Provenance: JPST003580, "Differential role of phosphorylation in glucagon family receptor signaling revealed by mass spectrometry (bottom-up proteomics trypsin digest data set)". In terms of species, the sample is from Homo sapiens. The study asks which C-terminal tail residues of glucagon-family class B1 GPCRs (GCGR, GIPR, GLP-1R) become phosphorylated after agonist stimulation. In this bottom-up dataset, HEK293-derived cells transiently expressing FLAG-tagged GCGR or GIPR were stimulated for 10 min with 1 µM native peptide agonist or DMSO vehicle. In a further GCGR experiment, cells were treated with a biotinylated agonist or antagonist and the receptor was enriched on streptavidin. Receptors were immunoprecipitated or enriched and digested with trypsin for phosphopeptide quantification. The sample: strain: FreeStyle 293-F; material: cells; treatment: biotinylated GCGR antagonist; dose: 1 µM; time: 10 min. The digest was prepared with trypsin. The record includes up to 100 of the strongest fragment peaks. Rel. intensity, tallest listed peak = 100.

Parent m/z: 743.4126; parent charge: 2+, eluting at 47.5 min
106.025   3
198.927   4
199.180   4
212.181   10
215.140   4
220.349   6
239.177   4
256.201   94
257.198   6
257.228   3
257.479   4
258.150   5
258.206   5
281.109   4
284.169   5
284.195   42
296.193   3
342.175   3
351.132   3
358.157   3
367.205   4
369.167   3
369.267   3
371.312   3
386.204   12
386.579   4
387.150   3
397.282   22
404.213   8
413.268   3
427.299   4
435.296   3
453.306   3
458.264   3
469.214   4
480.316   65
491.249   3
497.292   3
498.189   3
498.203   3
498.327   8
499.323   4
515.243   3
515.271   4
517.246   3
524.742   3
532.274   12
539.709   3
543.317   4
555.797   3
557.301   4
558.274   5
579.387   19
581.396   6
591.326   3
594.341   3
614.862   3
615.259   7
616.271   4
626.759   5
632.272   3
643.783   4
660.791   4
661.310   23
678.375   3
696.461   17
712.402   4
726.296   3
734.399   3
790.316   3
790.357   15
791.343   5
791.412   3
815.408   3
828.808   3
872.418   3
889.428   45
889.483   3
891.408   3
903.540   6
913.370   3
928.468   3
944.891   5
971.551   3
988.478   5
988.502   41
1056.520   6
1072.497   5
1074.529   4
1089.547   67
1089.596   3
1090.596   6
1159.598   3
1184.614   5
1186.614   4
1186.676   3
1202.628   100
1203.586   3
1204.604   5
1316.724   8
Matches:
#1 (+57.02)-IIITVVEEQEQK, probability 0.70
Annotation: 1202.63 y10 | 256.20 a2 | 1089.55 y9 | 480.32 b4-H2O | 889.43 y7 | 284.20 b2 | 988.50 y8 | 661.31 y5 | 397.28 b3 | 579.39 b5-H2O | 696.46 b6 | 790.36 y6 | 386.20 y3-H2O | 532.27 y4 | 498.33 b4 | 404.21 y3 | 1072.50 y9-NH3 | 258.15 y2-NH3 | 1184.61 y10-H2O | 215.14 internal IT | 387.15 internal EEQ | 515.24 y4-NH3 | 734.40 precursor-H2O++